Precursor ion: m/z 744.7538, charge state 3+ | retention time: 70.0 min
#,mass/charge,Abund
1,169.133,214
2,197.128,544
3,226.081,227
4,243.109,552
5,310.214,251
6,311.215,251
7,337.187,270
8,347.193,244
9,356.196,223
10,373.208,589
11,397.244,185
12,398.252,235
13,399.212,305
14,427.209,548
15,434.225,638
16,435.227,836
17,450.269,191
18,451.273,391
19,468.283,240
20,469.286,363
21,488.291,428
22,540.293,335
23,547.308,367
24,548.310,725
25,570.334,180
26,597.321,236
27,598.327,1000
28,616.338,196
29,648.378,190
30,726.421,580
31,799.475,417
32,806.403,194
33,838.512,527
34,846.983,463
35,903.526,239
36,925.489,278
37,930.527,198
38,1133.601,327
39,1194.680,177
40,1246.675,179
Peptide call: AFAHITGGGLLENIPRVLPEK, 0.90
Chemical formula: C102H166N28O28; Theoretical neutral mass: 2231.2426 Da; Share of listed intensity explained: 29%; Protein's organism: Homo sapiens
Peak annotations:
310.21,int VLP
373.21,y3
399.21,a4
427.21,b4
468.28,y4-H2O
540.29,b5
838.51,y7
846.98,y16++
903.53,y17++
925.49,b10
930.53,b18++
1194.68,y10

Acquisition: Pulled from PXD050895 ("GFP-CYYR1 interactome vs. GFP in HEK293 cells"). Species sampled: Homo sapiens. GFP-Trap pull-down from transfected HEK293 lysates, on-bead trypsin/LysC digestion, C18 StageTip desalting; nanoLC (50 cm C18, 91 min gradient) on Q Exactive HF-X, data-dependent top-20 HCD, label-free quantification. Conditions of this sample: strain: HEK293; material: cell lysate; extract: GFP-Trap affinity pull-down. Peptides were produced with trypsin as the protease. The instrument was Q Exactive HF-X, and the fragmentation method was HCD.